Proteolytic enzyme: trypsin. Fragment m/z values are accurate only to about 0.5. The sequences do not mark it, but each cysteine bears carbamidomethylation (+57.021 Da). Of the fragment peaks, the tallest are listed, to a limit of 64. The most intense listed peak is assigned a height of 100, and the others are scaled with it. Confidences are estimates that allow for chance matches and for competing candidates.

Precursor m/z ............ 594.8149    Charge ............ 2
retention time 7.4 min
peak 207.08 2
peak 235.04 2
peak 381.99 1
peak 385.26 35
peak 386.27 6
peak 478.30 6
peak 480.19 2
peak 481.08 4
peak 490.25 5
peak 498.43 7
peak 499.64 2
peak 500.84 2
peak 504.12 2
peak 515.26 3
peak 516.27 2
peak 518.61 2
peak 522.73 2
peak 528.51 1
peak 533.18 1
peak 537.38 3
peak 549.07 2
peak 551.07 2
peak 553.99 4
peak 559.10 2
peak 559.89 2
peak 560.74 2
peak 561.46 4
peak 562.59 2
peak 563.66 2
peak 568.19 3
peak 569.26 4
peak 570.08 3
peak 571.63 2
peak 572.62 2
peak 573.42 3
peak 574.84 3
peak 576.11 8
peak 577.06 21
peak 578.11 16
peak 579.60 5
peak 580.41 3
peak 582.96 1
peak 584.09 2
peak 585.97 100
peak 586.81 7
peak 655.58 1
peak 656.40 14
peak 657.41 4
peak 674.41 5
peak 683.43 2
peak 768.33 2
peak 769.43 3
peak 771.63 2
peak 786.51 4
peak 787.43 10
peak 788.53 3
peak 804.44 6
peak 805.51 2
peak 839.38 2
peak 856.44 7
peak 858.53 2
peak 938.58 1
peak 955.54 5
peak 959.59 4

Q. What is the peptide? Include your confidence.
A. QTTSDSAIPIR [very high]

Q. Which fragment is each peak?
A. 385.26 [y3+], 498.43 [y4+], 515.26 [b5-H2O+], 585.97 [prec-H2O++], 656.40 [y6+], 657.41 [y6+ iso1], 787.43 [b8-NH3+], 788.53 [b8-NH3+ iso1], 804.44 [b8+], 805.51 [b8+ iso1], 959.59 [y9+]

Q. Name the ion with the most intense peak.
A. The ion at m/z 585.97 is prec-H2O++, corresponding to the whole peptide after loss of water.

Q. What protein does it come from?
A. Acetyl-CoA carboxylase 2 (Acacb, E9Q4Z2), residues 1628 to 1638.

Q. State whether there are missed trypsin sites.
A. Zero.

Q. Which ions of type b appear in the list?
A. b8.